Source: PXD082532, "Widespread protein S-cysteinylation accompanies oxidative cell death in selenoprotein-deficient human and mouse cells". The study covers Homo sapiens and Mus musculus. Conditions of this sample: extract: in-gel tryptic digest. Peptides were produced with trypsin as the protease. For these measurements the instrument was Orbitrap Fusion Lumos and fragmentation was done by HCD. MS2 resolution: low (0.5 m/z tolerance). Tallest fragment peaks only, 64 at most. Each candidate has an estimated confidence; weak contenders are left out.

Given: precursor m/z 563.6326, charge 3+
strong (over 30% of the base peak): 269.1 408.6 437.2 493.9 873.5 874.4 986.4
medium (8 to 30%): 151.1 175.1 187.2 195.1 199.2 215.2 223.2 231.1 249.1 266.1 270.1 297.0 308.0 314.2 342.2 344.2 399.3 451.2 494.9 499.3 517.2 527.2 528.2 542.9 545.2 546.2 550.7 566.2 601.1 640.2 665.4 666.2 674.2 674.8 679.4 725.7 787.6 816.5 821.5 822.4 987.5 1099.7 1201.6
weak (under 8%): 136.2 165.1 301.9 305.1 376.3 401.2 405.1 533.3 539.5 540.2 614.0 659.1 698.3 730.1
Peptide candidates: {"C(nem)LFTLLGHLDYIR": "very strong, 99%"}
PTMs: N-ethylmaleimide on C1; Formula: C79H121N19O20S; Calculated mass: 1687.8756 Da; Error: +0.2 ppm; Intensity explained: 44%; Neutral mass: 1687.876 Da
Interpreted peaks: {"873.5": "y7 or b7", "493.9": "y8^2", "986.4": "y8", "408.6": "y6^2 or b6^2", "437.2": "y7^2 or b7^2", "314.2": "a2", "679.4": "y5", "451.2": "y3", "566.2": "y4", "674.8": "y11^2", "816.5": "y6 or b6", "1099.7": "y9", "601.1": "y10^2", "550.7": "y9^2", "987.5": "y8 M+1", "175.1": "y1", "665.4": "y11-18^2", "342.2": "b2", "401.2": "y10^3", "136.2": "Imm-Y"}